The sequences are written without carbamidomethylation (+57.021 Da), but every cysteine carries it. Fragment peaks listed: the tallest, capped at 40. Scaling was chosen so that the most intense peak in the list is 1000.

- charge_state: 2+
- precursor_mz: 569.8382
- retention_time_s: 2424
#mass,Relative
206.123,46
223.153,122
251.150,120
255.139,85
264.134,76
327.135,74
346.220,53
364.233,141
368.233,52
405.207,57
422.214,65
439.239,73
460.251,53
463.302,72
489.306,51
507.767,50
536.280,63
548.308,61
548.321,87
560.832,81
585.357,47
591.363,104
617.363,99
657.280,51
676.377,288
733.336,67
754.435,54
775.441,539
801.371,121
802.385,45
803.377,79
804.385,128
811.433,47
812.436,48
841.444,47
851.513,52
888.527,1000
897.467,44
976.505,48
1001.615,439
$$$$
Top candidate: HLIVQYLPR
Confidence: 0.99
Close rivals: none in contention
Modified residues: none
Calculated mass: 1137.6659 Da
Precursor mass error: -3.5 ppm
Share of listed intensity explained: 65%
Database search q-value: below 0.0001
Stretches of unproven order: L7-R9
Peaks accounted for: 548.321 -> y4 | 676.377 -> y5 | 775.441 -> y6 | 888.527 -> y7 | 1001.615 -> y8 | 251.150 -> b2 | 364.233 -> b3 | 463.302 -> b4 | 591.363 -> b5 | 754.435 -> b6 | 368.233 -> y3-NH3 | 346.220 -> b3-H2O | 223.153 -> a2 | 560.832 -> parent-H2O 2+

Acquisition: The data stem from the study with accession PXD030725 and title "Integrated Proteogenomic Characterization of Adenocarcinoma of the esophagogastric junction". Sample organism: Homo sapiens. The sample: material: esophagogastric junction tissue. The digestion used trypsin. The experiment used autoflex as its mass spectrometer.